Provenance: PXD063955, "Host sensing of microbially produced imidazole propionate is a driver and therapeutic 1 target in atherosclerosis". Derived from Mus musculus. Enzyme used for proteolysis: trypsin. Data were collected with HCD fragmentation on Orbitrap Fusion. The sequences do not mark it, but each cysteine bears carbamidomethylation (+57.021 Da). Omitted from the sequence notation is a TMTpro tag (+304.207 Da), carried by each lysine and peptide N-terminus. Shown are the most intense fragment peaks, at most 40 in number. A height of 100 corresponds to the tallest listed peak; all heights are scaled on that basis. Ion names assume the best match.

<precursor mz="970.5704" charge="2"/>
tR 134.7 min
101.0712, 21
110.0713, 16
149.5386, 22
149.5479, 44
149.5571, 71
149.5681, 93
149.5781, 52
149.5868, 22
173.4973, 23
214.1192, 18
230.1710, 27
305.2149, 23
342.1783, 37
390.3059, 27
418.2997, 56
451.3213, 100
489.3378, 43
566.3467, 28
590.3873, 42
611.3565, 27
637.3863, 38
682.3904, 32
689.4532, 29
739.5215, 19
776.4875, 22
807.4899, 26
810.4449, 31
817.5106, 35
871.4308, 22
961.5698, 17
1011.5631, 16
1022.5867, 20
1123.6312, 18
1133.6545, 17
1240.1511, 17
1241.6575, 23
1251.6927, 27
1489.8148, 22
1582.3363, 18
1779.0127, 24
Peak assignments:
ion	m/z
y1	451.3213
y2	566.3467
y3	637.3863
y5	807.4899
y7	1022.5867
y8	1123.6312
y9	1251.6927
b1	418.2997
b2	489.3378
b3	590.3873
b4	689.4532
b5	817.5106
b8	1133.6545
b12	1489.8148
a1	390.3059
parent-H2O++	961.5698
immonium Q	101.0712
cleaved tag	305.2149
Likeliest peptide: IATVQTSQGLADK
Est. probability: 0.99
Formula: C72[13C]14H148N18[15N]4O27
Monoisotopic mass: 1939.1235 Da
Mass error: +1.4 ppm
Bonds covered: 10 of 12
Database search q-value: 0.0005
Species: Mus musculus
Observed mass: 1939.126 Da
Termini: one end was not made by the enzyme
Order not shown by the fragments: S7-Q8, G9-L10